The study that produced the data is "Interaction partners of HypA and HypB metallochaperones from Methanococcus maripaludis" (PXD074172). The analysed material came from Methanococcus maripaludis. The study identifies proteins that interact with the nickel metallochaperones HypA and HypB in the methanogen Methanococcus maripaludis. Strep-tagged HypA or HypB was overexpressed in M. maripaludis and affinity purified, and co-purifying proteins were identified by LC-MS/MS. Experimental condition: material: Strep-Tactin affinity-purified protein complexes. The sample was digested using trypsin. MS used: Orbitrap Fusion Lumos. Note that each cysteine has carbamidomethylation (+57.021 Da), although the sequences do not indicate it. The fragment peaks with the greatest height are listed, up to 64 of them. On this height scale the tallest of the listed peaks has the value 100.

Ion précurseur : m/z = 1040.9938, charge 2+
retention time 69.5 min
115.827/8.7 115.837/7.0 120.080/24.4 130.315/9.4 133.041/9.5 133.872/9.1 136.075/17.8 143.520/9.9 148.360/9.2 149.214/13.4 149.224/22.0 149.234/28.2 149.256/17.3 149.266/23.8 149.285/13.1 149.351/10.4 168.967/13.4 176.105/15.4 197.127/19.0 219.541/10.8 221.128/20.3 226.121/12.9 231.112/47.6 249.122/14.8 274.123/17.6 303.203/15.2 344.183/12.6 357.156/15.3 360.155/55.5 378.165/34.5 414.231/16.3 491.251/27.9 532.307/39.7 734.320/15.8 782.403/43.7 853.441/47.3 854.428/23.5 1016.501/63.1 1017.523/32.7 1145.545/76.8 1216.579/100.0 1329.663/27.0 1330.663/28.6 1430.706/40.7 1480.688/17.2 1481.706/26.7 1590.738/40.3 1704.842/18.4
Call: FTELCTLAEYASYTQGVK (prob. 0.99)
Mods: only the fixed ones | Error: -4.4 ppm | Matched intensity: 68% | Order not fixed by the main ion series: F1-T2, S12-Y13, T14-Q15, G16-K18
Peak annotations: y3 at 303.20, y5 at 532.31, y7 at 782.40, y8 at 853.44, y9 at 1016.50, y10 at 1145.55, y11 at 1216.58, y12 at 1329.66, y13 at 1430.71, y14 at 1590.74, b2 at 249.12, b3 at 378.17, b4 at 491.25, y4-NH3 at 414.23, b2-H2O at 231.11, b3-H2O at 360.16, b6-H2O at 734.32, a2 at 221.13, internal LC at 274.12, internal TEL at 344.18, immonium F at 120.08, immonium C(cam) at 133.04, immonium Y at 136.08, y12 M+1 at 1330.66